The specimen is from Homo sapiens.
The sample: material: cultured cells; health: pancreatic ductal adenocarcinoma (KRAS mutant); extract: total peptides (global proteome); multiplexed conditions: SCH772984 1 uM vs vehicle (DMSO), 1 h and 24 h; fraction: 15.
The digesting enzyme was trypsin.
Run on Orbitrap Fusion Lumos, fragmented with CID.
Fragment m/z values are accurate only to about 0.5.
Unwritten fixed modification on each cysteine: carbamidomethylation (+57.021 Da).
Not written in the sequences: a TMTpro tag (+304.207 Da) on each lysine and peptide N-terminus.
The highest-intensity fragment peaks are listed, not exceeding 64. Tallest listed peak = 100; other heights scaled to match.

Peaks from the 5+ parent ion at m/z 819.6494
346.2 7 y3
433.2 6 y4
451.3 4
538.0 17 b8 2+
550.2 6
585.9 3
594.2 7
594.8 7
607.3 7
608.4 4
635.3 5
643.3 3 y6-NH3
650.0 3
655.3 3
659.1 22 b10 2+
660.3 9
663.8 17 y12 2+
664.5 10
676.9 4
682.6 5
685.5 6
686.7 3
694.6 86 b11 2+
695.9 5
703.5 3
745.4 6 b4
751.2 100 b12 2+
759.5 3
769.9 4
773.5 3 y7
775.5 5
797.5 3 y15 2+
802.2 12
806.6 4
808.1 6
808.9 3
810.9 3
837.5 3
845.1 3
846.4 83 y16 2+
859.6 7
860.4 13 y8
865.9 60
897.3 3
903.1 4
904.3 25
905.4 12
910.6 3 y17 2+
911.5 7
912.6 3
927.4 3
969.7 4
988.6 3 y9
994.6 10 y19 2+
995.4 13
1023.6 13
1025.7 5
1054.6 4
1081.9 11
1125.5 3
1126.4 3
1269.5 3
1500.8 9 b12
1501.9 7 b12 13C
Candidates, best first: {"VLDLSGNALEALPPGQGLGPAEPPGLPQLQSLNLSGNR": "90%"}
Formula: C174[13C]7H298N48[15N]2O57
Calculated monoisotopic mass: 4093.2132 Da
Precursor mass error: -0.6 ppm
Bonds covered: 15 of 37
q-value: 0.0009
Protein match: Leucine-rich repeat-containing protein 47 (LRRC47, Q8N1G4)
Protein positions: 103-140
Protein's organism: Homo sapiens
Residues the ladder does not order: V1-L4, S5-A8, L9-E10, P13-G19, P20-A21, P24-L26, P27-L29, L32-L34, G36-R38